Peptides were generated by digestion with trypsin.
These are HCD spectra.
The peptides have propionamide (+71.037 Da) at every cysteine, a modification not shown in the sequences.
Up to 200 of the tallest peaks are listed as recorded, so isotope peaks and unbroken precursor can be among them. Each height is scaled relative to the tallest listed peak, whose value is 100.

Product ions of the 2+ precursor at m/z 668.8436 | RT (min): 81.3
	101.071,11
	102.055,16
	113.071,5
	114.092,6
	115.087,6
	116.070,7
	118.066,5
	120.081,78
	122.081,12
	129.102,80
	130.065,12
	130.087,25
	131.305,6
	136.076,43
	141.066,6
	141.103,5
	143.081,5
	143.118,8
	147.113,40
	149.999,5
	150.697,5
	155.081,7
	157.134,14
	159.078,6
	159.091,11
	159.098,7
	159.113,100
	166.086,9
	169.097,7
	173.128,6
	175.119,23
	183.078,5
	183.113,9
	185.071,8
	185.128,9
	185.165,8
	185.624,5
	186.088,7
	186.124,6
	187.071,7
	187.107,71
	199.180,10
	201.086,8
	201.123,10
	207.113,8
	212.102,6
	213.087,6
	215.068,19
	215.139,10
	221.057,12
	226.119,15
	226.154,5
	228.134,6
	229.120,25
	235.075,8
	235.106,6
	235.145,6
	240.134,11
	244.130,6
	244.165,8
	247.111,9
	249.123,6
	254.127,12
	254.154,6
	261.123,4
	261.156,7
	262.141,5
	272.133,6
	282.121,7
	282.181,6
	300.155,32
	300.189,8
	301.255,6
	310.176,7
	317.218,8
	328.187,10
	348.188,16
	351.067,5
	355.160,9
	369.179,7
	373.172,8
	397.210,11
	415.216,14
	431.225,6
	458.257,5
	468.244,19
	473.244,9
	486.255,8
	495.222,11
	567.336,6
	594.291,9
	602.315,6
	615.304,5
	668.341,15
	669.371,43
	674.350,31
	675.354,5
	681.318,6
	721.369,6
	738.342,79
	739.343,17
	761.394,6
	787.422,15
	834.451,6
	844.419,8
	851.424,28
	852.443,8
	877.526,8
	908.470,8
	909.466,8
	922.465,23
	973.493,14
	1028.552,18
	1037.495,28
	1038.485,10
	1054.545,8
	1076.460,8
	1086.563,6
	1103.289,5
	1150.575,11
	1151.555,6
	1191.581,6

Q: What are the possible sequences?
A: SVLDALGSVM(ox)SNK
ID confidence: near certain

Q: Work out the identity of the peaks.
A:
129.102 y1-H2O
130.087 y1-NH3
147.113 y1
159.113 a2
169.097 b2-H2O
187.107 b2
244.130 y2-NH3
261.156 y2
282.181 b3-H2O
300.155 internal LDA
300.189 b3
328.187 internal VLD
348.188 y3
397.210 b4-H2O
415.216 b4
431.225 y4-CH4SO
458.257 a5
468.244 b5-H2O
486.255 b5
495.222 y4
594.291 y5
674.350 y7-CH4SO
675.354 y7-CH4SO 13C
681.318 y6
738.342 y7
739.343 y7 13C
851.424 y8
922.465 y9
973.493 y10-CH4SO
1037.495 y10
1150.575 y11

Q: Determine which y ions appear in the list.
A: y1, y2, y3, y4, y5, y6, y7, y8, y9, y10 and y11.

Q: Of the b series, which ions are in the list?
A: b2, b3, b4 and b5.

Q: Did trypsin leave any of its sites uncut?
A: None.